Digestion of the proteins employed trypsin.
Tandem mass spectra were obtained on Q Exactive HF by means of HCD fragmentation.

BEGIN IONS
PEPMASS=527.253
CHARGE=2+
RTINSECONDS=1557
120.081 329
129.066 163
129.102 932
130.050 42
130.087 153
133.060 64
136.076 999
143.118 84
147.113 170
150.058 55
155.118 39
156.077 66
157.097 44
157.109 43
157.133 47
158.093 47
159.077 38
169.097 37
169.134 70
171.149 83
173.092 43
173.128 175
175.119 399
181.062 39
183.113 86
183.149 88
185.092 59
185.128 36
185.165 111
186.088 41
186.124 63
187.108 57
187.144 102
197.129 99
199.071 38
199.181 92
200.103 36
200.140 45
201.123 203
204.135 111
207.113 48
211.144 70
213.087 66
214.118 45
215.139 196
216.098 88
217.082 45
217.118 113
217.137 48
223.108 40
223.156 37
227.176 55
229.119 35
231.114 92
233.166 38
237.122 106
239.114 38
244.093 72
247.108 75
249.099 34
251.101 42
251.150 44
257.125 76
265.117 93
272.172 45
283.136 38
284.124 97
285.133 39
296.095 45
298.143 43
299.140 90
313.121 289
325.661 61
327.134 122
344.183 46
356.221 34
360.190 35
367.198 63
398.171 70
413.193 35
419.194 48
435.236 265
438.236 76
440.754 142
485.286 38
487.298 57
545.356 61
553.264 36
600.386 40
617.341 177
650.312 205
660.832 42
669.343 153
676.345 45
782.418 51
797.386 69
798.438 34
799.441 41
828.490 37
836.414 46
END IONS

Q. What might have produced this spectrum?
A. GAQFPDAYGK (confident)

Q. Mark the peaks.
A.
mz,ion
120.08,F immonium
129.07,b2
129.10,y1-18
130.09,y1-17
136.08,Y immonium
147.11,y1
186.12,y2-18
187.11,y2-17
204.14,y2
239.11,b3-18
257.13,b3
284.12,internal PDA
325.66,y6^2+
367.20,y3
438.24,y4
553.26,y5
650.31,y6
797.39,y7